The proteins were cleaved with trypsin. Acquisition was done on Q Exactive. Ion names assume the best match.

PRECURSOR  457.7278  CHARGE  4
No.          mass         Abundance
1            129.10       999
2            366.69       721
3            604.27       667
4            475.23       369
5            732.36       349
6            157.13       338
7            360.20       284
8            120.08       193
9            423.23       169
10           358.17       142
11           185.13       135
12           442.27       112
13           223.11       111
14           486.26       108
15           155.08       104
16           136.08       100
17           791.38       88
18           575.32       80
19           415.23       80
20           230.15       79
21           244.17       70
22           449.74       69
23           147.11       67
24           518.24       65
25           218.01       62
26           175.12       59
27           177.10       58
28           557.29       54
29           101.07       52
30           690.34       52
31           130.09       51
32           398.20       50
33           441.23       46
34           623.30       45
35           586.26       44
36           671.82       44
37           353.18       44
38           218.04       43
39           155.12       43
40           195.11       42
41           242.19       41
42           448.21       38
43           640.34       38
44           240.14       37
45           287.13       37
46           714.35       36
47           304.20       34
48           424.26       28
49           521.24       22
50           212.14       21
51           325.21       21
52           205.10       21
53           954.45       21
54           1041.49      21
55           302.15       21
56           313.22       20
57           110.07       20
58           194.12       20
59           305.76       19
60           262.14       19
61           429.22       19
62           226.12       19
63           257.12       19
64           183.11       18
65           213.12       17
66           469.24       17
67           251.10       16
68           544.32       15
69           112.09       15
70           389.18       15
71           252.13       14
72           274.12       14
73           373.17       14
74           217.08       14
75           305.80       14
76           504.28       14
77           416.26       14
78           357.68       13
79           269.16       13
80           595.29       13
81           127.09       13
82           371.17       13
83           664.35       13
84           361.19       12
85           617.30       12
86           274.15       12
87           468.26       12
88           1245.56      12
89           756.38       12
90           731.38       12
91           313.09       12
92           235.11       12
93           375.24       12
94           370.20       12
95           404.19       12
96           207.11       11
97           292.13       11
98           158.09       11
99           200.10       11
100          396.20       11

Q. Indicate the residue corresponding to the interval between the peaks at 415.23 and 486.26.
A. Subtraction gives 71.03, which matches the residue mass of alanine (A) (71.04).

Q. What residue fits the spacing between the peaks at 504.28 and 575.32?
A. Observed difference: 71.04. Matching residue: alanine (A). Residue mass: 71.04.

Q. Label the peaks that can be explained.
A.
m/z 147.11: y1 +K
m/z 262.14: y2 +N(deam)
m/z 504.28: y4 +NK
m/z 575.32: y5 +A
m/z 690.34: y6 +D
m/z 791.38: y7 +T
m/z 396.20: y7++
m/z 954.45: y8 +Y
m/z 1041.49: y9 +S
m/z 521.24: y9++
m/z 1245.56: y11 +GF
m/z 623.30: y11++
m/z 671.82: y12++ +P
m/z 448.21: y12+++
m/z 230.15: b2 +KT
m/z 415.23: b4 +GQ
m/z 486.26: b5 +A
m/z 640.34: b7 +PG
m/z 129.10: y1-H2O
m/z 130.09: y1-NH3
m/z 212.14: b2-H2O
m/z 213.12: b2-NH3
m/z 269.16: b3-H2O
m/z 398.20: b4-NH3
m/z 468.26: b5-H2O
m/z 469.24: b5-NH3
m/z 429.22: b9-NH3++
m/z 101.07: imm(Q)
m/z 120.08: imm(F)
m/z 136.08: imm(Y)

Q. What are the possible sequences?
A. KTGQAPGFSYTDANKN(deam)K
Probability correct: 95%
Alternative assignments: KTGQAPGFSYTDAN(deam)KNK [5%]
Too few site-determining ions to place the modification firmly.